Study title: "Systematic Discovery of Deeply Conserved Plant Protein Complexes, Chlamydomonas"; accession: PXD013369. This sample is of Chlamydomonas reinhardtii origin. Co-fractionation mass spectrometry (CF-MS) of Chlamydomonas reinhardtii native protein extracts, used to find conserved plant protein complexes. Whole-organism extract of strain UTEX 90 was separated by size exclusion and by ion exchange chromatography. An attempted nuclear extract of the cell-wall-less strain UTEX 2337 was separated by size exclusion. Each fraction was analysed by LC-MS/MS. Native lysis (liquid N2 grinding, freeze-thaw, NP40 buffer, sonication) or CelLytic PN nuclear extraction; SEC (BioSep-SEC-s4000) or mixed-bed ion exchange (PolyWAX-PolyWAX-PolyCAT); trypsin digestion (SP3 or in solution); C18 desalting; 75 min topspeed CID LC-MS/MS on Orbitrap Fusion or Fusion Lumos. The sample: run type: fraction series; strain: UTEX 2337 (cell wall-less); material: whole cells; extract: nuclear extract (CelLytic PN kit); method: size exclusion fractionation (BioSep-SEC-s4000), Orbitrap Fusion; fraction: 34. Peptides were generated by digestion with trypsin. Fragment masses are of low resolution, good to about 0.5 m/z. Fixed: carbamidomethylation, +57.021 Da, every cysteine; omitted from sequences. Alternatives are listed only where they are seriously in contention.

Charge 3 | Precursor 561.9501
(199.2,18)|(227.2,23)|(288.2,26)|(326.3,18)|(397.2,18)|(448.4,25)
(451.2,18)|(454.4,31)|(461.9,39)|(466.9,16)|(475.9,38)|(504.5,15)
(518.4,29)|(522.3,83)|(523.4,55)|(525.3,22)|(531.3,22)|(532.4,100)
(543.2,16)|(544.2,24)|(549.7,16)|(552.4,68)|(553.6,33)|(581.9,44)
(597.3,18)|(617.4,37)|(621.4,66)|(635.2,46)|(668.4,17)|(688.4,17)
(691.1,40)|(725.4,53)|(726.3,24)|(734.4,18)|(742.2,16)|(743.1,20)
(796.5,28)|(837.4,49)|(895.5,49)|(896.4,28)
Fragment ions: 532.4 = b11++, 522.3 = y4, 621.4 = y5, 581.9 = b12++, 691.1 = b14++, 475.9 = b10++, 617.4 = b13++, 451.2 = y3, 734.4 = y6, 543.2 = y15+++, 466.9 = b10-H2O++
Leading candidate: GLGHQVATDALVAM[Oxidation]ER (0.90)
Mods: oxidation on M14 | Chemical formula: C70H118N22O24S | Precursor error: -7.4 ppm | Residues the ladder does not order: L2-A10, E15-R16